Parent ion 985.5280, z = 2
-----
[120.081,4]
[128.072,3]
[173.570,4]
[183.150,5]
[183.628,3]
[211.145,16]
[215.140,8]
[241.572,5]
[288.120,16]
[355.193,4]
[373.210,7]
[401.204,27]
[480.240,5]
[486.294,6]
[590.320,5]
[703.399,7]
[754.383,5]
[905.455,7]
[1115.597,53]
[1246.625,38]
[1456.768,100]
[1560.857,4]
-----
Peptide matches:
#1 LTADLPIMPLSDIQDSLK | probable
Modifications: none
Monoisotopic mass: 1969.0442 Da
Precursor error: -1.4 ppm
Intensity explained: 87%
Cleavages seen: 8 of 17
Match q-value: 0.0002
Source protein: Serpin B6 (LOC113499188, A0A7E5W4C1)
Neutral mass: 1969.041 Da
Order taken from the database: L1-T2, A3-D4, P6-I7, P9-L10, S11-D12, Q14-K18
Assignments:
183.150 → internal LP-CO
211.145 → internal LP
215.140 → b(2)
288.120 → internal TAD
373.210 → a(4)
401.204 → b(4)
590.320 → y(5)
703.399 → y(6)
905.455 → y(8)
1115.597 → y(10)
1246.625 → y(11)
1456.768 → y(13)

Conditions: Species listed for the study: Spodoptera frugiperda and Trichoplusia ni. Conditions of this sample: strain: High Five; material: cells; extract: tryptic peptides, high pH reversed-phase prefractionated; method: MaxQuant Andromeda peak list, HCD FTMS. The protease here was trypsin. Charge deconvolution was applied to those fragments whose charge was readable.